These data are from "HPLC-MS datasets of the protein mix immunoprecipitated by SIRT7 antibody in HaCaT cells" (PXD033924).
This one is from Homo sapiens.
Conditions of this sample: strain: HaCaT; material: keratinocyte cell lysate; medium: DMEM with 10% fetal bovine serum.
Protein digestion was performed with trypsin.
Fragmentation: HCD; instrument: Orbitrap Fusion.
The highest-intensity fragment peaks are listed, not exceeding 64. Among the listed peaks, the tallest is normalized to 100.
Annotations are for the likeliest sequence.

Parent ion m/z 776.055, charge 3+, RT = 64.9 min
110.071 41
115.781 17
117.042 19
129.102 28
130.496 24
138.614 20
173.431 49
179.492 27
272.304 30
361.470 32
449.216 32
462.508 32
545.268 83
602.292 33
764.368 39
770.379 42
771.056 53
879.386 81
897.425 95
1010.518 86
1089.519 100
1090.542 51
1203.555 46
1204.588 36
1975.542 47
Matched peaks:
ion	m/z
H immonium	110.071
b(8)²⁺	449.216
y(9)²⁺	545.268
y(10)²⁺	602.292
y(6)	764.368
p-NH3³⁺	770.379
y(7)	879.386
b(8)	897.425
b(9)	1010.518
y(9)	1089.519
y(10)	1203.555
Potential peptides:
* HQDLQFAGLLNPLDSPHHMR (0.90)
Intensity explained: 59%; Bonds covered: 6 of 19; Observed mass: 2325.143 Da; Residues the ladder does not order: H1-G8, P12-L13, S15-R20